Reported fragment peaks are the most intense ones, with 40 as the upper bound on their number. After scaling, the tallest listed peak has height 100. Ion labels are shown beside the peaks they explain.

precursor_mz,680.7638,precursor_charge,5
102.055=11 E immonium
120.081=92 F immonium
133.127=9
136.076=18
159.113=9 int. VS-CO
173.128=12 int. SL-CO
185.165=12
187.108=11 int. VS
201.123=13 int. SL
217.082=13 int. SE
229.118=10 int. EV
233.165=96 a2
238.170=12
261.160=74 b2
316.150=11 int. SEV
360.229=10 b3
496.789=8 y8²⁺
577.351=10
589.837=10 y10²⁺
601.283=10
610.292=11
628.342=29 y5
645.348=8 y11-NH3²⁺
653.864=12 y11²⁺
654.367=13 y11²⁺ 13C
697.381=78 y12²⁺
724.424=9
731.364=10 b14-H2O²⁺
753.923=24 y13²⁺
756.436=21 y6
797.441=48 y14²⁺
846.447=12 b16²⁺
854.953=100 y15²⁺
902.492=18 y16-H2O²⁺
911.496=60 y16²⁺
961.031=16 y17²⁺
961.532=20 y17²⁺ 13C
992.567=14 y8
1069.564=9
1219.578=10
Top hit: FLVSVSKENSTASEVLDSLSQSVHVKPENLR
ID confidence: high, 90%
Other contenders: none
Modifications: none | Elemental formula: C147H243N41O51 | Calculated mass: 3398.7682 Da | Mass error: +4.2 ppm | Share of listed intensity explained: 89% | Measured neutral mass: 3398.783 Da | Order taken from the database: F1-L2, S4-E14, S22-V23, H24-V25, P27-R31

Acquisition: Organism(s): Homo sapiens. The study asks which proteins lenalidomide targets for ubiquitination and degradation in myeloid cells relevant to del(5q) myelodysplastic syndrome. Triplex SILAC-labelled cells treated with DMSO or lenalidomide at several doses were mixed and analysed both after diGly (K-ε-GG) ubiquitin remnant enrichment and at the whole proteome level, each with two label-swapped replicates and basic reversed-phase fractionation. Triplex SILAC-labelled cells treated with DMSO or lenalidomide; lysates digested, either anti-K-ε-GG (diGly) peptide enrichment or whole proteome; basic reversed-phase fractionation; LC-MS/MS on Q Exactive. Conditions of this sample: extract: whole proteome; method: triplex SILAC (light/medium/heavy), basic reversed-phase fractionation, Q Exactive; silac mix: light DMSO, medium lenalidomide 1 uM, heavy lenalidomide 10 uM; fraction: 03. Cleaved with trypsin. The experiment used HCD for fragmentation.